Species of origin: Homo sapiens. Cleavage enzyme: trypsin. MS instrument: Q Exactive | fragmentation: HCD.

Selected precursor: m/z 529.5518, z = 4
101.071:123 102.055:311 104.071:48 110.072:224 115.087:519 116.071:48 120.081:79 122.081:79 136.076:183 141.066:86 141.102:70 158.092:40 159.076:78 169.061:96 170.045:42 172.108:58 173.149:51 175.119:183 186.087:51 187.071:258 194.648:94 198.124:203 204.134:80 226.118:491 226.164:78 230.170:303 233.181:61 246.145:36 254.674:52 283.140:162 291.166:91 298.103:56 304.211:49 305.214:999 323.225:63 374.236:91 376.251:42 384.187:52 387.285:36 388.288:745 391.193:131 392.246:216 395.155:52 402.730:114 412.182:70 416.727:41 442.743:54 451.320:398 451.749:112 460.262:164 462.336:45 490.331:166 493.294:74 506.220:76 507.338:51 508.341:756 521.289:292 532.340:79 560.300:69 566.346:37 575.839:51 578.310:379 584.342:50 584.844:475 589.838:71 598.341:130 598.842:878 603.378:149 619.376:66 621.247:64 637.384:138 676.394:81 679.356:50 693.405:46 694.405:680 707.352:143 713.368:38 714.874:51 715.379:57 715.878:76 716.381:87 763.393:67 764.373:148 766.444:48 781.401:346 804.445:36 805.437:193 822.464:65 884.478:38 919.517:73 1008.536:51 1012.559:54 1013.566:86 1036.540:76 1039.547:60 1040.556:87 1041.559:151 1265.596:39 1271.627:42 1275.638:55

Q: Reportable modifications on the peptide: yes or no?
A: Yes, the peptide bears a TMTpro tag on the N-terminus, a TMTpro tag on K6 and a TMTpro tag on K12.

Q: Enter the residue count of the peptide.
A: A total of 12 residues.

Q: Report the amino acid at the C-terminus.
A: K (lysine).

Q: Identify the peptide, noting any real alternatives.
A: [TMTpro]-SEGEGK[TMTpro]PQGEGK[TMTpro] (99%)

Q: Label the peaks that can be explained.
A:
101.071	Q immonium
102.055	E immonium
226.164	y1(2+)
254.674	y2(2+)
283.140	internal-PQG
305.214	whole tag
392.246	b1
402.730	y5-H2O(2+)
412.182	internal-PQGE
451.320	y1
451.749	y6-NH3(2+)
460.262	y6(2+)
490.331	y2-H2O
493.294	a2
508.341	y2
521.289	b2
560.300	b3-H2O
578.310	b3
589.838	b6-H2O(2+)
598.842	b6(2+)
619.376	y3-H2O
637.384	y3
676.394	y4-H2O
679.356	a4
694.405	y4
707.352	b4
764.373	b5
805.437	y5-NH3
822.464	y5
919.517	y6

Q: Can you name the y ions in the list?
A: y1, y2, y3, y4, y5 and y6.

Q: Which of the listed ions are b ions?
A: b1, b2, b3, b4, b5 and b6.

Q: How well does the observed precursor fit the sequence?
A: The mass error is -0.4 ppm, as the calculated m/z is 529.5520.